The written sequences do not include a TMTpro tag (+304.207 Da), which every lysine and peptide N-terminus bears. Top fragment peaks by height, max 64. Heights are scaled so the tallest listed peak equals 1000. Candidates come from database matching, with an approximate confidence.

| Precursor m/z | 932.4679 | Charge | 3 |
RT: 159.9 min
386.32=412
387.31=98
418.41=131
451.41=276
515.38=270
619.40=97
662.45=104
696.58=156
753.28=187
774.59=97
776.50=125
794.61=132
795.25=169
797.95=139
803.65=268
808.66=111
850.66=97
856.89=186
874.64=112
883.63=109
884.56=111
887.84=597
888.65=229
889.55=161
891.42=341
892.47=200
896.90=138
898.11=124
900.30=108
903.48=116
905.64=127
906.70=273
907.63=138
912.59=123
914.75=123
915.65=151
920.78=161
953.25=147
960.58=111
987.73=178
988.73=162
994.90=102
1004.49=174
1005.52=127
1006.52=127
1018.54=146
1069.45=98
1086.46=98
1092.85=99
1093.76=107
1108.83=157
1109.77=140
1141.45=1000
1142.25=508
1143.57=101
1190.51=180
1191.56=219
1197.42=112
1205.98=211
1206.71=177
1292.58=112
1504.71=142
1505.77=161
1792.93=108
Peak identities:
y3 +PNR	386.32
y4 +E	515.38
y5 +F	662.45
y6 +N	776.50
y7 +D	891.42
y8 +L	1004.49
y9 +W	1190.51
b1 +I	418.41
b5	774.59
b6 +M	905.64
b7 +L	1018.54
b10++ +EDE	696.58
b11 +I	1504.71
b11++	753.28
b12++ +T	803.65
b13++ +W	896.90
b14++ +L	953.25
b17++ +DNF	1141.45
b18++ +E	1205.98
b12-H2O++	794.61
b13-H2O++	887.84
y3 isotope	387.31
y7 isotope	892.47
y8 isotope	1005.52
b11 isotope	1505.77
What it could be: {"ISPATMLEDEITWLDNFEPNR": "firm"}
Elemental formula: C118[13C]7H192N28[15N]2O40S | Precursor mass error: +0.4 ppm | Share of listed intensity explained: 49% | Backbone bonds with an ion: 13 of 20 | Precursor neutral mass: 2794.382 Da | Order taken from the database: S2-T5, E8-E10, P19-R21

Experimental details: Sampled organism(s): Homo sapiens. Proteins were subjected to digestion with trypsin. Data were collected with CID fragmentation on Orbitrap Fusion Lumos. Fragment masses are of low resolution, good to about 0.5 m/z.